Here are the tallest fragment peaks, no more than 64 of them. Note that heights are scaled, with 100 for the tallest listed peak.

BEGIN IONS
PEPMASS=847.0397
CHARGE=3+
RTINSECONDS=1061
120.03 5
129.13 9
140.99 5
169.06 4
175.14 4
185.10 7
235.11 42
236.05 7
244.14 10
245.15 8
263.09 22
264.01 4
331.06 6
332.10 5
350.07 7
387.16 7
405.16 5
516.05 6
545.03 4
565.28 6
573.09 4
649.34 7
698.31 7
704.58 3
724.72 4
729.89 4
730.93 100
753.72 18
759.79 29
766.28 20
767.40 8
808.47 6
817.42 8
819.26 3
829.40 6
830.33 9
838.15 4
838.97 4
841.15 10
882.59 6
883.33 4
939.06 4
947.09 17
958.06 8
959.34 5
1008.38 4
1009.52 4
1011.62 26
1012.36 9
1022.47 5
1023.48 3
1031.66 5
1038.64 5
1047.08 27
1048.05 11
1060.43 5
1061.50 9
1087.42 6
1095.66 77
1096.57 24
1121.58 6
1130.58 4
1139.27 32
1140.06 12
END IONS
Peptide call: DFSPAEEEQVRKENEWC(+57.02)EEK (prob. 99%)
Modified residues: carbamidomethylation on C17 | Molecular formula: C107H159N29O41S | Monoisotopic mass: 2538.0969 Da | Share of listed intensity explained: 61% | Backbone bonds with an ion: 10 of 19 | Source protein: GEO01111p1 (SkpA, O77430) | Position in protein: 143-162 | Species: Drosophila melanogaster | Observed mass: 2538.097 Da
Explained peaks: y3 at 405.16 | y4 at 565.28 | y10^2 at 704.58 | y13^2 at 882.59 | y14^2 at 947.09 | y15^2 at 1011.62 | y16^2 at 1047.08 | y17^2 at 1095.66 | y17^3 at 730.93 | y18^2 at 1139.27 | y18^3 at 759.79 | b2 at 263.09 | b3 at 350.07 | b14^2 at 830.33 | y1-H2O at 129.13 | y3-H2O at 387.16 | a2 at 235.11 | y11^2 or y18-H2O^3 at 753.72 | p-H2O^3 at 841.15 | immonium F at 120.03

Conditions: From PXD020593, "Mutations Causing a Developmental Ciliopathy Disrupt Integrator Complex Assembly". Organisms in this study: Drosophila melanogaster and Homo sapiens. Sample conditions: strain: S2. Enzyme: trypsin. Instrument: Orbitrap Fusion. Fragment m/z values are accurate only to about 0.5.